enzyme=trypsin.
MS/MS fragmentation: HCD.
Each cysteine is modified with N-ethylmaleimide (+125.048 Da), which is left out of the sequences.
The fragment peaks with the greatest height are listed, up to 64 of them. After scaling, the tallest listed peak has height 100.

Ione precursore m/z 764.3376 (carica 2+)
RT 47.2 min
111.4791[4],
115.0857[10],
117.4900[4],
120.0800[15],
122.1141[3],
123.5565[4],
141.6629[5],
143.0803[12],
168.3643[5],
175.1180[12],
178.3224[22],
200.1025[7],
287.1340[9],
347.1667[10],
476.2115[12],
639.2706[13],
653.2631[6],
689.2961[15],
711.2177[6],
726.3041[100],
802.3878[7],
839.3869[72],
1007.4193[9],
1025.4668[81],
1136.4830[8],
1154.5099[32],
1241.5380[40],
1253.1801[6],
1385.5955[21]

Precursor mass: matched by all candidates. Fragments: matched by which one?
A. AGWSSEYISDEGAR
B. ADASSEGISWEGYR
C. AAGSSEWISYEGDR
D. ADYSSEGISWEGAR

C. Count of matched b and y ions: 1 for A, 1 for B, 13 for C and 1 for D.

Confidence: 99%
Fragment ions: 115.0857 a2 | 143.0803 b2 | 175.1180 y1 | 200.1025 b3 | 287.1340 b4 | 347.1667 y3 | 476.2115 y4 | 639.2706 y5 | 726.3041 y6 | 839.3869 y7 | 1025.4668 y8 | 1154.5099 y9 | 1241.5380 y10 | 1385.5955 y12